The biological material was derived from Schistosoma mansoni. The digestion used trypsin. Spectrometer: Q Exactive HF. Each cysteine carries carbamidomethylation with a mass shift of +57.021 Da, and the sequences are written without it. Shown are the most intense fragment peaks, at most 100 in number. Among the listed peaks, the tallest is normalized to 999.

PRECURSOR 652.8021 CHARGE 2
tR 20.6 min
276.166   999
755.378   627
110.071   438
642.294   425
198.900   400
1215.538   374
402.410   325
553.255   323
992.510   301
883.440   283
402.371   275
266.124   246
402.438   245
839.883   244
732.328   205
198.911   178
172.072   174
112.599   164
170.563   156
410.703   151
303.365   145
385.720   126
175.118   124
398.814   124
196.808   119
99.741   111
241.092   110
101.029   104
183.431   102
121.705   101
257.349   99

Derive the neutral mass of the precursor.
Multiplying (m/z − 1.00728) by 2 gives a neutral mass of 1303.590 Da.

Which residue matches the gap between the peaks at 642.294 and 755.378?
Here the gap is 113.084, a match for leucine or isoleucine (L/I) with its residue mass of 113.084.

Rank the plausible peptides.
GNSYQLHNDTR
Certainty: secure, 99%
Runners-up: none in contention

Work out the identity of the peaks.
276.166,y2
755.378,y6
110.071,immonium H
642.294,y5
883.440,y7
172.072,b2
175.118,y1
241.092,b3-H2O

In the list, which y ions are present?
y1, y2, y5, y6 and y7.

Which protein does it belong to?
Putative talin (G4V654), residues 1097 to 1107; number of other genes with the same peptide: 2.

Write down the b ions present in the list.
b2.

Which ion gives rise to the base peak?
m/z: 276.166 | Ion: y2 | Description: the last 2 residues (TR), charge 1+